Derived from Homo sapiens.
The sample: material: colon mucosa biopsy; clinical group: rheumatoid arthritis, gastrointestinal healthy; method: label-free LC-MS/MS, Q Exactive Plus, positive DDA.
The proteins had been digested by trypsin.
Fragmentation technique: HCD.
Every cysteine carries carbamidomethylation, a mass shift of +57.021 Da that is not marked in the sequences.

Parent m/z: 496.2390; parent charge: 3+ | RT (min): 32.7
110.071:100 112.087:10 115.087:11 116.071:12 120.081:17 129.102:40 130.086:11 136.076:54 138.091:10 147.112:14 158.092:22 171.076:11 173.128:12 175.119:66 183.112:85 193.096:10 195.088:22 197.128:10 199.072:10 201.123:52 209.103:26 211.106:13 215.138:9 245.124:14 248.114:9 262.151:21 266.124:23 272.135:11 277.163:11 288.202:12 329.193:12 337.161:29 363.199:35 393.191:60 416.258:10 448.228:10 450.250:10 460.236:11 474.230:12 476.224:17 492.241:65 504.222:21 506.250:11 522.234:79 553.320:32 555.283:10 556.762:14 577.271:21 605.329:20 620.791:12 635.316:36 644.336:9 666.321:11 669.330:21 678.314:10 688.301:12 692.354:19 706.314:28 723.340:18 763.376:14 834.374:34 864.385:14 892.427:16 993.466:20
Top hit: EVAGHTEQLQ[Deamidated]MSR (very high, 99%)
Modifications: deamidation on Q10
Elemental formula: C60H99N19O23S
Theoretical neutral mass: 1485.6882 Da
Share of listed intensity explained: 49%
Backbone bonds with an ion: 8 of 12
Protein: Keratin, type I cytoskeletal 19 (KRT19, P08727)
Position in protein: 281-293
Organism: Homo sapiens
Precursor neutral mass: 1485.695 Da
Order not shown by the fragments: E1-H5
Peak identities: {"110.071": "immonium H", "112.087": "immonium R-NH3", "158.092": "y1-NH3", "175.119": "y1", "195.088": "internal GH", "201.123": "a2", "211.106": "b2-H2O", "245.124": "y2-NH3", "262.151": "y2", "266.124": "internal AGH", "393.191": "y3", "474.230": "b9-H2O++", "476.224": "b5-H2O", "504.222": "y4-H2O", "522.234": "y4", "556.762": "y9-H2O++", "577.271": "b6-H2O", "620.791": "y11-H2O++", "635.316": "y5", "706.314": "b7-H2O", "763.376": "y6", "834.374": "b8-H2O", "892.427": "y7", "993.466": "y8"}